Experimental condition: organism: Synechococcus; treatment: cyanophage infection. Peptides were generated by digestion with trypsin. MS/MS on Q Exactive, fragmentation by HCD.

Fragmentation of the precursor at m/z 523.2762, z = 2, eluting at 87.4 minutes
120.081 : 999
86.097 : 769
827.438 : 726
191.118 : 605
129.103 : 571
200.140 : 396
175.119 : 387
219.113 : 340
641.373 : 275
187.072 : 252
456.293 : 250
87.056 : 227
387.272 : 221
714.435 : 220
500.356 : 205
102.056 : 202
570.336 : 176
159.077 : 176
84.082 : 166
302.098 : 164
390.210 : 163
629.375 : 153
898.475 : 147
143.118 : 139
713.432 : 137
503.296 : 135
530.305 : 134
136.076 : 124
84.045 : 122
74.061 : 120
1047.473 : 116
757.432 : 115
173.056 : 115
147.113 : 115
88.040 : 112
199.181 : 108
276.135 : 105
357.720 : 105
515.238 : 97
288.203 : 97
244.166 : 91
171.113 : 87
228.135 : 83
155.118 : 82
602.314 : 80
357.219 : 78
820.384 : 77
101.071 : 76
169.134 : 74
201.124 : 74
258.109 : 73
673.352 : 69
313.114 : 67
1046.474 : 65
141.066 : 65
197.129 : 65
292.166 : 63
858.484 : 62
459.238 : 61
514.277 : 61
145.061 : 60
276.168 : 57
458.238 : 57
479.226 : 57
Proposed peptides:
* FAGEANPIAR, secure, 99%
Molecular formula: C46H72N14O14; Calculated monoisotopic mass: 1044.5352 Da; Error: +2.5 ppm; Matched intensity: 51%; Backbone bonds with an ion: 7 of 9; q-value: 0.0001
Ions assigned:
120.081 : 999 imm F
86.097 : 769 imm L/I
827.438 : 726 y8
191.118 : 605 a2
129.103 : 571 unassigned
200.140 : 396 unassigned
175.119 : 387 y1
219.113 : 340 b2
641.373 : 275 y6
187.072 : 252 internal-GE
456.293 : 250 y4
87.056 : 227 imm N
387.272 : 221 unassigned
714.435 : 220 unassigned
500.356 : 205 unassigned
102.056 : 202 imm E
570.336 : 176 y5
159.077 : 176 internal-GE-CO
84.082 : 166 unassigned
302.098 : 164 unassigned
390.210 : 163 unassigned
629.375 : 153 unassigned
898.475 : 147 y9
143.118 : 139 unassigned
713.432 : 137 unassigned
503.296 : 135 unassigned
530.305 : 134 unassigned
136.076 : 124 unassigned
84.045 : 122 imm E-H2O
74.061 : 120 unassigned
1047.473 : 116 unassigned
757.432 : 115 unassigned
173.056 : 115 unassigned
147.113 : 115 unassigned
88.040 : 112 unassigned
199.181 : 108 unassigned
276.135 : 105 b3
357.720 : 105 unassigned
515.238 : 97 unassigned
288.203 : 97 unassigned
244.166 : 91 unassigned
171.113 : 87 unassigned
228.135 : 83 unassigned
155.118 : 82 unassigned
602.314 : 80 unassigned
357.219 : 78 unassigned
820.384 : 77 unassigned
101.071 : 76 unassigned
169.134 : 74 unassigned
201.124 : 74 unassigned
258.109 : 73 internal-AGE
673.352 : 69 unassigned
313.114 : 67 unassigned
1046.474 : 65 unassigned
141.066 : 65 unassigned
197.129 : 65 unassigned
292.166 : 63 unassigned
858.484 : 62 unassigned
459.238 : 61 unassigned
514.277 : 61 unassigned
145.061 : 60 unassigned
276.168 : 57 unassigned
458.238 : 57 unassigned
479.226 : 57 unassigned